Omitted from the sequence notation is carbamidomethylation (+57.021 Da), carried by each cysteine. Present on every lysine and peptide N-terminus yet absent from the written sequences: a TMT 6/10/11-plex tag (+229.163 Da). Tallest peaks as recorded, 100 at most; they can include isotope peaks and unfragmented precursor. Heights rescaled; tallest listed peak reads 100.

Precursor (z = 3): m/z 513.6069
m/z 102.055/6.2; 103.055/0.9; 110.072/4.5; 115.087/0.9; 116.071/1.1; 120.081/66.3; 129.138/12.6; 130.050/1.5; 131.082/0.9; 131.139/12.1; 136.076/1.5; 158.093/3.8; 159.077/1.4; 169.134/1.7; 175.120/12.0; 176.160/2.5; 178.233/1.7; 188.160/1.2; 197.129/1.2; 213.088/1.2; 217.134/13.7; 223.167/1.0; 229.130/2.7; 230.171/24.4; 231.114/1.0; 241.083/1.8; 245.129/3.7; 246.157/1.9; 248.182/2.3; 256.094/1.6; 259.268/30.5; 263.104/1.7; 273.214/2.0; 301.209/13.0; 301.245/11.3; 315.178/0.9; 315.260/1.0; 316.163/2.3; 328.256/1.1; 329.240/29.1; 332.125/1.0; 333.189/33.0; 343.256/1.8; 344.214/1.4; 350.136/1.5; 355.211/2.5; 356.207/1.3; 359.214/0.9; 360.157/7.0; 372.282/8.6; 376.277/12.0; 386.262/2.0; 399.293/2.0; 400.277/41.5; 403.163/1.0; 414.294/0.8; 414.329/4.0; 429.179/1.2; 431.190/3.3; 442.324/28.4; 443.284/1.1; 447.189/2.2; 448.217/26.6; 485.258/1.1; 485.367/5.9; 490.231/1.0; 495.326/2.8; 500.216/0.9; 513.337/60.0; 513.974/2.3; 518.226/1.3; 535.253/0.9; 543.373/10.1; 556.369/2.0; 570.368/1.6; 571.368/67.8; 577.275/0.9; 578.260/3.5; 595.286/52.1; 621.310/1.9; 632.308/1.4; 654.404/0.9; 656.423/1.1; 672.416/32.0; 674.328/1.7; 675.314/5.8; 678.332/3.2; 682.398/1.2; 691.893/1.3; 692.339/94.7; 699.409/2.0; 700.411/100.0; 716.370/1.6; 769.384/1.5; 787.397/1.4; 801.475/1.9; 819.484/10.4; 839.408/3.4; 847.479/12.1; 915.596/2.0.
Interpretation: VIEEFPFDSAR [near certain, 99%]
Mods: only the fixed ones
Molecular formula: C68[13C]4H108N15[15N]O21
Share of listed intensity explained: 74%
Cleavages seen: 10 of 10
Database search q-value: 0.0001
Protein match: Calcium-transporting ATPase (yloB, O34431)
Location: 429-439
Assignments: y1 at 175.120; y2 at 246.157; y3 at 333.189; y4 at 448.217; y5 at 595.286; y6 at 692.339; y7 at 839.408; b1 at 329.240; b2 at 442.324; b3 at 571.368; b4 at 700.411; b5 at 847.479; y1-NH3 at 158.093; y2-NH3 at 229.130; y3-H2O at 315.178; y3-NH3 at 316.163; y4-NH3 at 431.190; y5-H2O at 577.275; y5-NH3 at 578.260; y6-H2O at 674.328; y6-NH3 at 675.314; b4-H2O at 682.398; a1 at 301.245; a2 at 414.329; a3 at 543.373; a4 at 672.416; a5 at 819.484; int SA-CO at 131.082; int SA at 159.077; int FP-CO at 217.134; int FP at 245.129; int FD at 263.104; int FDS-H2O at 332.125; int FDS at 350.136; int PFD at 360.157; int PFDS at 447.189; int PFDSA at 518.226; Imm-E at 102.055; Imm-F at 120.081; tag ion at 230.171; reporter at 129.138; reporter at 131.139

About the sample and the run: The sample was sourced from Bacillus subtilis PY79. The sample: strain: PY79; material: mature spores; extract: high pH reversed-phase peptide fraction; fraction: 3. The protease here was trypsin. Data acquired on Orbitrap Fusion.